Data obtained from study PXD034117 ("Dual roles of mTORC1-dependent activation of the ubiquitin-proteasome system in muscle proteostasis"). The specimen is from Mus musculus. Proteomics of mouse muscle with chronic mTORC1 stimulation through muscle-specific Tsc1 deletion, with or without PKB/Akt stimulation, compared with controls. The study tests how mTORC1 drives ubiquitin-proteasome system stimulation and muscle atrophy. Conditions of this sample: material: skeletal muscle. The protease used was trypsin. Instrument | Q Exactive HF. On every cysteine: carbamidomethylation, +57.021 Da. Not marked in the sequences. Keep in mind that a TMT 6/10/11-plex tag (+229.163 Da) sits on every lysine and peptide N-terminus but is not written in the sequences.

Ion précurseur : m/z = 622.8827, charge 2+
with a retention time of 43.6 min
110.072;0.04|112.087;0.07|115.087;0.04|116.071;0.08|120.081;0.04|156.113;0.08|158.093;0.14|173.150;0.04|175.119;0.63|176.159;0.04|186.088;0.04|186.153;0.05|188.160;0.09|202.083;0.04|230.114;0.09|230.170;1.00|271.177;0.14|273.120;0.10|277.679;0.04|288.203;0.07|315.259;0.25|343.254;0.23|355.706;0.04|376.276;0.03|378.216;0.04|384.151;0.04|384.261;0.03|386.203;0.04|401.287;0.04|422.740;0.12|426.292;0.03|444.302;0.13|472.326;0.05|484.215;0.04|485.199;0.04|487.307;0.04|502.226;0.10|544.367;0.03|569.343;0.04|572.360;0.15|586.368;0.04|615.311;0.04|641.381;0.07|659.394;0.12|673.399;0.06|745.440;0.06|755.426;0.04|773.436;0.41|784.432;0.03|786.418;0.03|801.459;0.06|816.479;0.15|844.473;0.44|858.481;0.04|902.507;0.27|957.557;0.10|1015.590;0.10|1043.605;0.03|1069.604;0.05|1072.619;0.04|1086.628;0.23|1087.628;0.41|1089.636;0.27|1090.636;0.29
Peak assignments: imm R-17 112.087 | y1-17 158.093 | y1 175.119 | int. NA 186.088 | int. SN 202.083 | int. TQ 230.114 | cleaved tag 230.170 | y2-17 271.177 | int. SNA 273.120 | y2 288.203 | a1 315.259 | b1 343.254 | y3-17 384.261 | int. SNAI 386.203 | y3 401.287 | b2-18 426.292 | b2 444.302 | y4 472.326 | a3 544.367 | y5-17 569.343 | b3 572.360 | y5 586.368 | b4-18 641.381 | b4 659.394 | y6 673.399 | a5 745.440 | b5-18 755.426 | b5 773.436 | y7-17 784.432 | y7 801.459 | a6 816.479 | b6 844.473 | y8 902.507 | b7 957.557
Leading candidate: ITQSNAILR, 99%
Modifications: only the fixed ones | Formula: C51[13C]4H98N15[15N]O16 | Share of listed intensity explained: 67% | Bond coverage: 8 of 8